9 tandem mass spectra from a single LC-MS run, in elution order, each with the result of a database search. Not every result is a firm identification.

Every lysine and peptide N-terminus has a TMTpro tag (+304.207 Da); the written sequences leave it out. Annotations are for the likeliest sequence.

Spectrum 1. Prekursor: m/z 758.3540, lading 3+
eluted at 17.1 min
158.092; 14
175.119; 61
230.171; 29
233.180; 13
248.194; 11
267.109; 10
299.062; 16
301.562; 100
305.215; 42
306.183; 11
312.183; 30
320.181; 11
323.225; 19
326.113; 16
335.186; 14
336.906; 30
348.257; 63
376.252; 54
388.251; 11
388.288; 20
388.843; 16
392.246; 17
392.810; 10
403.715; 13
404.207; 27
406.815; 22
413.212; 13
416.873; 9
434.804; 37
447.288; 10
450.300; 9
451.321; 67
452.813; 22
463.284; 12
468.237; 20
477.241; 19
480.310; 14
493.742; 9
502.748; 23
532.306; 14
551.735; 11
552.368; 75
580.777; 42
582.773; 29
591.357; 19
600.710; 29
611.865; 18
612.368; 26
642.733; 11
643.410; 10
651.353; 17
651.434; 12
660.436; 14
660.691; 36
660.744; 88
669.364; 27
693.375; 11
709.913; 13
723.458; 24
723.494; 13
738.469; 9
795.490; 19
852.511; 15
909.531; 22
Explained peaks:
- 451.321: y1 +K
- 552.368: y2 +T
- 651.434: y3 +V
- 738.469: y4 +S
- 795.490: y5 +G
- 852.511: y6 +G
- 909.531: y7 +G
- 376.252: b1 +A
- 463.284: b2 +S
- 532.306: b3-H3PO4
- 669.364: b4-H3PO4
- 335.186: b4-H3PO4^2
- 348.257: a1
- 305.215: whole tag
Proposed peptide: ASS[+79.9663]HS[+79.9663]SQSQGGGSVTK
Conf.: uncertain
Alternative assignments: ASS[+79.9663]HSS[+79.9663]QSQGGGSVTK [outside chance]; ASS[+79.9663]HSSQS[+79.9663]QGGGSVTK [outside chance]
Organism: Mus musculus

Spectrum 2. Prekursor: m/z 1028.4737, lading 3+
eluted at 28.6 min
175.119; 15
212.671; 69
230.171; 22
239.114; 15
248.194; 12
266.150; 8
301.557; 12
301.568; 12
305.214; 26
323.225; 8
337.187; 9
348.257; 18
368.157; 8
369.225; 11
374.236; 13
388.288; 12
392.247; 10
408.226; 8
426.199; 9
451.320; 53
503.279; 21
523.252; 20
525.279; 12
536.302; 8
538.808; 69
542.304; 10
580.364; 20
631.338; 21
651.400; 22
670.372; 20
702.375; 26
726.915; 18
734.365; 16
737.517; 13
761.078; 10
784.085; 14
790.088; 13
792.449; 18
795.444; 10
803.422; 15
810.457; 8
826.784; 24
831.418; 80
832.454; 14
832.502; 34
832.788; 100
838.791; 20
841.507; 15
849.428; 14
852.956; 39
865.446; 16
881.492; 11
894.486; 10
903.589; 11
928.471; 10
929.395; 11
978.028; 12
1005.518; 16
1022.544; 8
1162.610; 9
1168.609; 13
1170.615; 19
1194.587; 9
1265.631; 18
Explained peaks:
- 451.320: y1 +K
- 580.364: y2 +E
- 651.400: y3 +A
- 894.486: y5 +NE
- 1022.544: y6 +Q
- 1194.587: y8 +GD
- 1265.631: y9 +A
- 929.395: b5
- 1005.518: y6-NH3
- 503.279: b2-H3PO4
- 631.338: b3-H3PO4
- 702.375: b4-H3PO4
- 831.418: b5-H3PO4
- 928.471: b6-H3PO4
- 266.150: int PPA
- 337.187: int PPAA
- 368.157: int THE
- 408.226: int PPAAA
- 426.199: int QAEP
- 523.252: int PPAAAD
- 305.214: whole tag
Proposed peptide: S[+79.9663]EQAEPPAAADTHEAGDQNEAEK
Conf.: secure
Modified residues: phosphorylation on S1
Theoretical neutral mass: 3082.4014 Da
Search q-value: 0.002

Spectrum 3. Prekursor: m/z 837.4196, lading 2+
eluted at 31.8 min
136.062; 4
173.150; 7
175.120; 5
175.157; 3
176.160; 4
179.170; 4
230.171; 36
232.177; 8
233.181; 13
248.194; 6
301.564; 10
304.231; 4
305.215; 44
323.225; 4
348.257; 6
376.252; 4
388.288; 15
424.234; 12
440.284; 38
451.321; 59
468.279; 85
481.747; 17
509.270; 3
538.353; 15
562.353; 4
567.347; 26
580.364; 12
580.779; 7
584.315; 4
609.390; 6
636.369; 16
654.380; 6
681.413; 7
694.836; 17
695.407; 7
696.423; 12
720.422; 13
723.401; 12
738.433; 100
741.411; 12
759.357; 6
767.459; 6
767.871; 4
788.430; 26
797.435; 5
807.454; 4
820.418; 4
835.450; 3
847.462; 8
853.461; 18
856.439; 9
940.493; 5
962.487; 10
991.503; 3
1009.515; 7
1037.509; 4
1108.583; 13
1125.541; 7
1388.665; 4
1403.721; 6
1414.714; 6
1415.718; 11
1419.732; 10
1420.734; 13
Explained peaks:
- 451.321: y1 +K
- 580.364: y2 +E
- 681.413: y3 +T
- 738.433: y4 +G
- 853.461: y5 +D
- 940.493: y6 +S
- 468.279: b1 +Y
- 567.347: b2 +V
- 562.353: y2-H2O
- 720.422: y4-H2O
- 835.450: y5-H2O
- 1009.515: y7-H3PO4
- 1108.583: y8-H3PO4
- 636.369: b3-H3PO4
- 723.401: b4-H3PO4
- 1125.541: b8-H3PO4
- 440.284: a1
- 788.430: precursor-H3PO4^2
- 305.215: whole tag
Proposed peptide: YVS[+79.9663]SDGTEK
Conf.: favoured
Alternative assignments: YVSS[+79.9663]DGTEK [outside chance]
Organism: Mus musculus

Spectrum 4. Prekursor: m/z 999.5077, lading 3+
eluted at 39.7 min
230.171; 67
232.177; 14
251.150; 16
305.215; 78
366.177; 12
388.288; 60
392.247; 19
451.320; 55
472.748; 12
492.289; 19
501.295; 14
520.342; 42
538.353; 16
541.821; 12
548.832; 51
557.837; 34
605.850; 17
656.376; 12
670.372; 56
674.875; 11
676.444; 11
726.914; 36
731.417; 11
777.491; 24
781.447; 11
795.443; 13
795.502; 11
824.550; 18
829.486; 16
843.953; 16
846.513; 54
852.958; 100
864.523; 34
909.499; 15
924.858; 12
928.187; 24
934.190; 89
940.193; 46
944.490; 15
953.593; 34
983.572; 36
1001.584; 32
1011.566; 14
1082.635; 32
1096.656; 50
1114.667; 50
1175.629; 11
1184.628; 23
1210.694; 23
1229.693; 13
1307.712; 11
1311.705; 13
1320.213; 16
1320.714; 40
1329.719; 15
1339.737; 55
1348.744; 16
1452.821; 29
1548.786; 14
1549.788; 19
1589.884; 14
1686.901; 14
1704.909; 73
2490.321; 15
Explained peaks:
- 451.320: y1 +K
- 392.247: b1 +S
- 824.550: b2 +K
- 953.593: b3 +E
- 1082.635: b4 +E
- 541.821: b4^2
- 1210.694: b5 +Q
- 605.850: b5^2
- 1339.737: b6 +E
- 670.372: b6^2
- 1452.821: b7 +L
- 726.914: b7^2
- 1589.884: b8 +H
- 795.443: b8^2
- 1704.909: b9 +D
- 852.958: b9^2
- 909.499: b10^2 +I
- 520.342: y2-H3PO4
- 676.444: y3-H3PO4
- 777.491: y4-H3PO4
- 944.490: y5-H3PO4
- 472.748: y5-H3PO4^2
- 1686.901: b9-H2O
- 843.953: b9-H2O^2
- 366.177: int LHD
- 305.215: whole tag
Proposed peptide: SKEEQELHDIHS[+79.9663]TRS[+79.9663]K
Conf.: favoured
Alternative assignments: SKEEQELHDIHS[+79.9663]T[+79.9663]RSK [outside chance]
Organism: Mus musculus

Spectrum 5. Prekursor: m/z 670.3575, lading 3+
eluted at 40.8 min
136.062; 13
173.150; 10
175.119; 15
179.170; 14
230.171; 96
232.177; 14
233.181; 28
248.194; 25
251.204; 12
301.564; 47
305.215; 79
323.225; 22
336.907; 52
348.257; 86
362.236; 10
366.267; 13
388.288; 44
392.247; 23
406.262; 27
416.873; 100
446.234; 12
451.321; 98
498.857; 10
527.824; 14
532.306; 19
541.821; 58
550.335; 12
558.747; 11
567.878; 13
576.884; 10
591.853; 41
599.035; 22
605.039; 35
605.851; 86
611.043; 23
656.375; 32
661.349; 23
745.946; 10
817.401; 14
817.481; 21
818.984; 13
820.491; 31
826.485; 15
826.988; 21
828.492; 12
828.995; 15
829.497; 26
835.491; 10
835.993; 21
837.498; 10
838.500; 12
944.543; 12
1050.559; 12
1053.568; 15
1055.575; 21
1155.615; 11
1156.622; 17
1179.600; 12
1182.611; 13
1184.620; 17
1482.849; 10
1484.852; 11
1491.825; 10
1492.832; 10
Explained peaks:
- 451.321: y1 +K
- 498.857: y3^2 +LK
- 406.262: b1 +T
- 576.884: y5-H3PO4^2
- 532.306: b3-H3PO4
- 661.349: b4-H3PO4
- 305.215: whole tag
Proposed peptide: TGS[+79.9663]ESS[+79.9663]LKK
Conf.: uncertain
Alternative assignments: TGS[+79.9663]ES[+79.9663]SLKK [uncertain]
Organism: Mus musculus

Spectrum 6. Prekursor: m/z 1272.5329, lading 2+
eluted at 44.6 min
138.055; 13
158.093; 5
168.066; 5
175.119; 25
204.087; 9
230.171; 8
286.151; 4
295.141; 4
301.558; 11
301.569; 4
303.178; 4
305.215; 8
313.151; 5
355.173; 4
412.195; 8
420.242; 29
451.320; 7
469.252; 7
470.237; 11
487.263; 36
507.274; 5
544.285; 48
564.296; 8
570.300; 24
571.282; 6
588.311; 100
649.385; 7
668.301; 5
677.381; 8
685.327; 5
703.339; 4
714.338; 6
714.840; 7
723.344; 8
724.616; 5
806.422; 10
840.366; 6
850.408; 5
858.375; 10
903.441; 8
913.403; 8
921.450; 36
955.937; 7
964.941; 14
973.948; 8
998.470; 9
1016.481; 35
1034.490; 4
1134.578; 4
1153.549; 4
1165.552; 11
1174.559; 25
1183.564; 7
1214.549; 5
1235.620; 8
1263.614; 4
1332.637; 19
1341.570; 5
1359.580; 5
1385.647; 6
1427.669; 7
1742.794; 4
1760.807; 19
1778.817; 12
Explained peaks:
- 175.119: y1 +R
- 303.178: y2 +Q
- 487.263: y4 +PS
- 588.311: y5 +T
- 703.339: y6 +D
- 850.408: y7 +F
- 420.242: b1 +D
- 507.274: b2 +S
- 564.296: b3 +G
- 677.381: b4 +L
- 806.422: b5 +E
- 921.450: b6 +D
- 1134.578: b8 +GR
- 1263.614: b9 +E
- 158.093: y1-NH3
- 286.151: y2-NH3
- 469.252: y4-H2O
- 470.237: y4-NH3
- 570.300: y5-H2O
- 571.282: y5-NH3
- 685.327: y6-H2O
- 1016.481: y9-H3PO4
- 903.441: b6-H2O
- 1332.637: b10-H3PO4
- 649.385: a4
- 1235.620: a9
- 295.141: int PSQ-H2O
- 313.151: int PSQ
- 305.215: whole tag
Proposed peptide: DSGLEDGRES[+79.9663]PS[+79.9663]FDTPSQR
Conf.: secure
Modified residues: phosphorylation on S10 and phosphorylation on S12
Theoretical neutral mass: 2543.0539 Da
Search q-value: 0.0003
Organism: Mus musculus

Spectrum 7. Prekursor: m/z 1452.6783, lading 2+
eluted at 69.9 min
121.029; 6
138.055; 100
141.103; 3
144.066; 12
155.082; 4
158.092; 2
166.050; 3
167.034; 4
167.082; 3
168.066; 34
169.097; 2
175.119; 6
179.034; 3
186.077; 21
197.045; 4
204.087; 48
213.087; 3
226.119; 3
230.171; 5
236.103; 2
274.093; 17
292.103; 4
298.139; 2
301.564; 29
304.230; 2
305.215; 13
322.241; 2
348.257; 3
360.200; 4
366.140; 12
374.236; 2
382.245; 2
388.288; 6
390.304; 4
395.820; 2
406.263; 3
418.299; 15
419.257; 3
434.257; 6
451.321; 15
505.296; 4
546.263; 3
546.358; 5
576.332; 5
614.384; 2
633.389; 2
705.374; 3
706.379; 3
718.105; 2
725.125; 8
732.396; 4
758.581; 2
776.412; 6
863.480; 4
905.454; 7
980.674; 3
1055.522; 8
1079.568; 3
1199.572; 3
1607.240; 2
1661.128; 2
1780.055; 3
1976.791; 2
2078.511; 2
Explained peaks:
- 175.119: y1 +R
- 360.200: y3 +GQ
- 546.263: y5 +GE
- 1055.522: y10
- 1199.572: y12 +GS
- 418.299: b1 +L
- 546.358: b2 +Q
- 633.389: b3 +S
- 863.480: b5 +TE
- 158.092: y1-NH3
- 1079.568: b7-H3PO4
- 390.304: a1
- 305.215: whole tag
Proposed peptide: LQSTEFS[+79.9663]PSGSEAGSPGLQNGEGQR
Conf.: favoured
Alternative assignments: LQSTEFSPSGS[+79.9663]EAGSPGLQNGEGQR [outside chance]; LQSTEFSPS[+79.9663]GSEAGSPGLQNGEGQR [outside chance]
Organism: Mus musculus

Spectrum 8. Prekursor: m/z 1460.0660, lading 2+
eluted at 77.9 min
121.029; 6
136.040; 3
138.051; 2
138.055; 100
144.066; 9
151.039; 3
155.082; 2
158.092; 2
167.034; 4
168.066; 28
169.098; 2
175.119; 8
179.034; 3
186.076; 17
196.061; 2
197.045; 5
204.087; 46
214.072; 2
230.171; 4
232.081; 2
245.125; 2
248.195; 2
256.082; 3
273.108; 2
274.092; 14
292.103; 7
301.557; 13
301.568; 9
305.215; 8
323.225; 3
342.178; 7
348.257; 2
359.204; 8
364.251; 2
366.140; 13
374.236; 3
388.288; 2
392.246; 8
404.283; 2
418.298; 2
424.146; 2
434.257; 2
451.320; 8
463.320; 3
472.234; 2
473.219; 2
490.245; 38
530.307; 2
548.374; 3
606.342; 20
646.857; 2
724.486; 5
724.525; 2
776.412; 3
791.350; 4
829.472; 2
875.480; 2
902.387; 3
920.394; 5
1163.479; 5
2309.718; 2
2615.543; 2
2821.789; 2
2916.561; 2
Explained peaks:
- 175.119: y1 +R
- 359.204: y3 +PS
- 490.245: y4 +M
- 791.350: y6 +WD
- 920.394: y7 +E
- 1163.479: y9 +QD
- 392.246: b1 +S
- 606.342: b3 +VD
- 158.092: y1-NH3
- 245.125: y2-NH3
- 342.178: y3-NH3
- 472.234: y4-H2O
- 473.219: y4-NH3
- 902.387: y7-H2O
- 776.412: b5-H3PO4
- 875.480: b6-H3PO4
- 364.251: a1
- 463.320: a2
- 305.215: whole tag
Proposed peptide: SVDTS[+79.9663]VQT[+79.9663]DDEDQDEWDMPSR
Conf.: uncertain
Alternative assignments: SVDT[+79.9663]SVQT[+79.9663]DDEDQDEWDMPSR [uncertain]
Organism: Mus musculus

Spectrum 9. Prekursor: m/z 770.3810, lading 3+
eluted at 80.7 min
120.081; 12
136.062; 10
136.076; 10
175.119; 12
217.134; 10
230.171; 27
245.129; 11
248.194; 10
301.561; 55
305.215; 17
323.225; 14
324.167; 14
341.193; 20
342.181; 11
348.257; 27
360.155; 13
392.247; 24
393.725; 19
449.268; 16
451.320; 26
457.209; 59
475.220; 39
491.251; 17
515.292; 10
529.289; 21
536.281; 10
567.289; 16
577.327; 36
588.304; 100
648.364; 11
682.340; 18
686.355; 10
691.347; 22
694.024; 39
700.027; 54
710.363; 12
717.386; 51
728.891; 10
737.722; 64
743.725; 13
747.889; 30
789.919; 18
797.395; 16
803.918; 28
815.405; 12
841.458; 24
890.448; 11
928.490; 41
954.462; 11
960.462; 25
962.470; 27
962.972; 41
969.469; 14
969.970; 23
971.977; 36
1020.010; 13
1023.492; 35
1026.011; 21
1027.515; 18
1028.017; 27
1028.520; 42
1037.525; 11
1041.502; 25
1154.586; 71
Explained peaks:
- 491.251: y4
- 588.304: y5 +P
- 841.458: y7 +PR
- 928.490: y8 +S
- 1154.586: y10 +PE
- 747.889: y13^2 +PSR
- 392.247: b1 +S
- 449.268: b2 +G
- 577.327: b3 +Q
- 648.364: b4 +A
- 717.386: b5-H3PO4
- 529.289: b8-H3PO4^2
- 1023.492: b16-NH3^2
- 737.722: precursor-H3PO4^3
- 341.193: int PSR
- 342.181: int PPF
- 360.155: int PFD
- 457.209: int PPFD
- 567.289: int PSRPE
- 710.363: int PRPPFD
- 120.081: immonium F
- 305.215: whole tag
Proposed peptide: SGQAS[+79.9663]PSRPESPRPPFDL
Conf.: secure
Modified residues: phosphorylation on S5
Theoretical neutral mass: 2308.1174 Da
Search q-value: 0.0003

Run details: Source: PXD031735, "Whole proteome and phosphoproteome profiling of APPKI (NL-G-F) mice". Sample organism: Mus musculus. Sample conditions: material: brain. Protease: trypsin. Acquisition details: instrument Q Exactive HF, fragmentation HCD.